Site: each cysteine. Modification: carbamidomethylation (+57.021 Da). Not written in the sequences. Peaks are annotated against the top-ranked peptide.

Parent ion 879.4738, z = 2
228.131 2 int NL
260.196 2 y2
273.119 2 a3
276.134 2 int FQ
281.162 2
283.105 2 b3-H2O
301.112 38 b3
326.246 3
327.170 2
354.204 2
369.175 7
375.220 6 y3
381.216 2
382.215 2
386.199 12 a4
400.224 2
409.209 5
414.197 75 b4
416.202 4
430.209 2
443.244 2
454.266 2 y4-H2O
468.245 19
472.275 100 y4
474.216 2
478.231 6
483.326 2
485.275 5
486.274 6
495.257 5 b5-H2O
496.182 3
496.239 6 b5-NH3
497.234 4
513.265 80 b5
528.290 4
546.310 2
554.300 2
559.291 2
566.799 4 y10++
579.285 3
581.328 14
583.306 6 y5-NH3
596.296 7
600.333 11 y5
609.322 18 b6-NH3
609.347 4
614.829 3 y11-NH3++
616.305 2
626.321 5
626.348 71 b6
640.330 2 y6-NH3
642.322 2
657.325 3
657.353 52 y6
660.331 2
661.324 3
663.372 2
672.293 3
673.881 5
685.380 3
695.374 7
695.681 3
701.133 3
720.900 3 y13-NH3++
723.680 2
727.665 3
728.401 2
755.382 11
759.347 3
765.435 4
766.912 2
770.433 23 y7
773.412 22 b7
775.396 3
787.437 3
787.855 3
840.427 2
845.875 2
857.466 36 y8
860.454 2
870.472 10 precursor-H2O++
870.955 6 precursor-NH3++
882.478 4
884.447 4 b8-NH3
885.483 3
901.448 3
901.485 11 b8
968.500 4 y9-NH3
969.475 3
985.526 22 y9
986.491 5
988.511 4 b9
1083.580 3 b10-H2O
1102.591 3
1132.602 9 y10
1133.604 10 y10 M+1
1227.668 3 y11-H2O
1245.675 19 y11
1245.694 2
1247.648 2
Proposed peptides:
1. DANLVLFQSIGQPDLK	99%
Formula: C79H128N20O25
Theoretical neutral mass: 1756.9359 Da
Precursor error: -1.7 ppm
Intensity explained: 75%
Observed mass: 1756.933 Da
Order not shown by the fragments: D1-N3, L15-K16

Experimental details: Material from Akkermansia muciniphila ATCC BAA-835 was analysed. Cell pellets lysed in 8 M urea, reduced, FASP alkylation and trypsin digestion, C18 ZipTip desalting; nanoElute C18 (25 cm Aurora) separation on a timsTOF Pro in positive DDA-PASEF mode; spectral counting (NSAF) quantification. Protein cleavage by trypsin. The mass spectrometer was timsTOF Pro.